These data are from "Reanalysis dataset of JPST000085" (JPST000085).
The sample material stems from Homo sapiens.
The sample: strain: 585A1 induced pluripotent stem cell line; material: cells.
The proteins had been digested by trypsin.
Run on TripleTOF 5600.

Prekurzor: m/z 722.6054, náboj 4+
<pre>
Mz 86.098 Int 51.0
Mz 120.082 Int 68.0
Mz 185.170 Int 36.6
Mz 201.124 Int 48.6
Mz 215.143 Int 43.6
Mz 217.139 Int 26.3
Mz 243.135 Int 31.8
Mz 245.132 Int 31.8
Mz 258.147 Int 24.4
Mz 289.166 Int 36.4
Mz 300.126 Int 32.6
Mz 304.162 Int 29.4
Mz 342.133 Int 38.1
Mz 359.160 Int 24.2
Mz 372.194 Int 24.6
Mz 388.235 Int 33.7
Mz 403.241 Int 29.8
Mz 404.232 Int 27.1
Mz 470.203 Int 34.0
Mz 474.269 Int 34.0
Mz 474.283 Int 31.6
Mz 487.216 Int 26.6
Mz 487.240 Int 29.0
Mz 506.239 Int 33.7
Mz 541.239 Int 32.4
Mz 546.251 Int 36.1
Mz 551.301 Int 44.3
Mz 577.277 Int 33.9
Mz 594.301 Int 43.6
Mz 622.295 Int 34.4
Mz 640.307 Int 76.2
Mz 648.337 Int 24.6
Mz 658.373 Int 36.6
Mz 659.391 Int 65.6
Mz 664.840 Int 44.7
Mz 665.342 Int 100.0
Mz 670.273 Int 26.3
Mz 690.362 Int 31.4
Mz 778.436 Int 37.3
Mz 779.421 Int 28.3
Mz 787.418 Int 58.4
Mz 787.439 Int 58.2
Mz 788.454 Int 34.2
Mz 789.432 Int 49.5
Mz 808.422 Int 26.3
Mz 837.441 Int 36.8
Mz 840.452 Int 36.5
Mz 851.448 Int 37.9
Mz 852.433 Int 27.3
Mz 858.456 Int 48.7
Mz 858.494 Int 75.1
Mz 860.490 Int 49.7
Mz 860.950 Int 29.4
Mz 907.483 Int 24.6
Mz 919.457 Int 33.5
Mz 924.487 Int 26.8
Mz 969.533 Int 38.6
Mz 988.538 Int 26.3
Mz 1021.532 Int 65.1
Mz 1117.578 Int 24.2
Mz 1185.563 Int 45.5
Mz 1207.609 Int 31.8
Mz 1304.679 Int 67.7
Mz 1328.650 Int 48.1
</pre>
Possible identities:
1) SDPFVPPAASSEPLSTPWNELNYVGGR - fairly confident
Modifications: none
Calculated mass: 2886.3824 Da
Bonds covered: 12 of 26
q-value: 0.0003
Neutral mass: 2886.392 Da
Residues the ladder does not order: S1-P3, F4-V5, P6-E12, P13-T16, G25-R27
Matched peaks: {"Imm-L/I": 86.098, "Imm-F": 120.082, "y3": 289.166, "b3": 300.126, "y4": 388.235, "b5": 546.251, "y5": 551.301, "y6": 665.342, "y7": 778.436, "y8": 907.483, "y9": 1021.532, "b12": 1185.563, "y10": 1207.609, "y11": 1304.679}